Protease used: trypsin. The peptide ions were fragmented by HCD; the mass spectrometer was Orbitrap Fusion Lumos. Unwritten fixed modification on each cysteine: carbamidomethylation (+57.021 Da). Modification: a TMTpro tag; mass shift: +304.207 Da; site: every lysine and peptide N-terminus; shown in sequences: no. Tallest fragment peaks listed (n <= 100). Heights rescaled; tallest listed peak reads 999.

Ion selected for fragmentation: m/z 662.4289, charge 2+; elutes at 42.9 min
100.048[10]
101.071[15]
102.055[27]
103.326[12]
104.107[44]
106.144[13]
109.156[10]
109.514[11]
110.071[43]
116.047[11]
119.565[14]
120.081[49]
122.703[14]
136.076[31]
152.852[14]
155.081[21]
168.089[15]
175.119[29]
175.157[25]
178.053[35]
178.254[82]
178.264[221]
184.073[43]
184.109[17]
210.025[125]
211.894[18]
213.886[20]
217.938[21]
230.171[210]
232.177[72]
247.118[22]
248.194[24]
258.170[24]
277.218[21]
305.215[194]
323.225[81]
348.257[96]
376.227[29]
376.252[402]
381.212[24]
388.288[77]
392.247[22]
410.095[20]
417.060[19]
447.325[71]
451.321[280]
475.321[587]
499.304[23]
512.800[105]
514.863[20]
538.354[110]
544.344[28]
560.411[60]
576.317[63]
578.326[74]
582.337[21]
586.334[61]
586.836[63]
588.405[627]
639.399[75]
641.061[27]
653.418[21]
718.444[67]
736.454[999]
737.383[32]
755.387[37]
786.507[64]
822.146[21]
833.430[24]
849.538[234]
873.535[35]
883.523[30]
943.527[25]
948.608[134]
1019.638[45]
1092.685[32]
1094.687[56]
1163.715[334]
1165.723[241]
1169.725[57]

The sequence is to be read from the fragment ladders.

The precursor ion at m/z 662.4289 carries charge 2+, so its neutral mass is 1322.843 Da.

Series: y; read from: C-terminus; start: water plus a proton (19.018):
y1 451.321: +432.303 = K(+304.21)
y2 538.354: +87.033 = S
y3 639.399: +101.045 = T
y4 736.454: +97.055 = P
y5 849.538: +113.084 = L/I
y6 948.608: +99.070 = V
Subtract the last y ion from the whole peptide (MH+): 375.24 = A with the terminal +304.21

b ions: N-terminus first, starting mass one proton (1.007):
b1 376.252: +375.245 = A with the terminal +304.21
b2 475.321: +99.069 = V
b3 588.405: +113.084 = L/I
b5 786.507: +198.102 = a gap that may be P + T (this step gives no order)
b6 873.535: +87.028 = S
Whole peptide (MH+, less water) minus the last b ion: 432.30 = K(+304.21)

The assignment is AVLPTSK, and calculation gives its mass as 1322.842 Da. Caveat: nothing in these steps tells L from I.

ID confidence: very high
Interpreted peaks:
* 736.454 = y4+
* 588.405 = b3+
* 475.321 = b2+
* 376.252 = b1+
* 451.321 = y1+
* 849.538 = y5+
* 305.215 = tag ion
* 948.608 = y6+
* 538.354 = y2+
* 348.257 = a1+
* 639.399 = y3+
* 447.325 = a2+
* 718.444 = y4-H2O+
* 786.507 = b5+
* 560.411 = a3+
* 873.535 = b6+
* 653.418 = prec-H2O++